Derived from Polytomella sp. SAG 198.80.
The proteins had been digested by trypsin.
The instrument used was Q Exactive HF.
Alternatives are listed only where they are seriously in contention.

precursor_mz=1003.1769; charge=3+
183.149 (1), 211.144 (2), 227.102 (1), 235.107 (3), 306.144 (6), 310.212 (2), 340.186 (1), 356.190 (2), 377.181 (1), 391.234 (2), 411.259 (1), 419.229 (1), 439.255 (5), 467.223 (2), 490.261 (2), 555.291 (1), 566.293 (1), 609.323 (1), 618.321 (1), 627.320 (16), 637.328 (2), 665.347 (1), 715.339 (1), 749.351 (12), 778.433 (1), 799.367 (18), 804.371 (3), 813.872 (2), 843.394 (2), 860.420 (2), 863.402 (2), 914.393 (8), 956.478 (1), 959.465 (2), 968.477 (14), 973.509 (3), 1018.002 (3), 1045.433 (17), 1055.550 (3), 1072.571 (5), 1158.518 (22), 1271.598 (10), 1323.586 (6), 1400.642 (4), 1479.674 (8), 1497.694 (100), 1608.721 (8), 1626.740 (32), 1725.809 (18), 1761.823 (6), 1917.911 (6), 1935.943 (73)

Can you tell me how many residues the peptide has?
Its length is 28 residues.

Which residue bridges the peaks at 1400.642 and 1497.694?
The observed gap, 97.052, agrees with the residue mass of proline (P), 97.053.

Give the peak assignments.
183.149 (internal PI-CO); 211.144 (internal PI); 227.102 (internal EP); 235.107 (b2); 306.144 (b3); 310.212 (internal LVP); 340.186 (internal PEI); 356.190 (internal NAGL); 391.234 (a4); 419.229 (b4); 439.255 (internal PIVE); 490.261 (b5); 618.321 (b6); 627.320 (y5); 665.347 (internal PIVEPE); 715.339 (b7-NH3); 749.351 (y13++); 799.367 (y7); 813.872 (y14++); 843.394 (b9-NH3); 860.420 (b9); 863.402 (y15++); 914.393 (y8); 956.478 (b10-NH3); 959.465 (y17-H2O++); 968.477 (y17++); 973.509 (b10); 1018.002 (y18++); 1045.433 (y9); 1055.550 (b11-NH3); 1072.571 (b11); 1158.518 (y10); 1271.598 (y11); 1400.642 (y12); 1479.674 (y13-H2O); 1497.694 (y13); 1608.721 (y14-H2O); 1626.740 (y14); 1725.809 (y15); 1917.911 (y17-H2O); 1935.943 (y17)

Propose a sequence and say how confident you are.
1. YAAIAQNAGLVPIVEPEILMDGDHSIDR | 0.99

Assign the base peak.
Peak at m/z 1497.694, assigned y13: the last 13 residues (PEILMDGDHSIDR), charge 1+.

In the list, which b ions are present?
b2, b3, b4, b5, b6, b9, b10 and b11.

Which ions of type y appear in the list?
y5, y7, y8, y9, y10, y11, y12, y13, y14, y15, y17 and y18.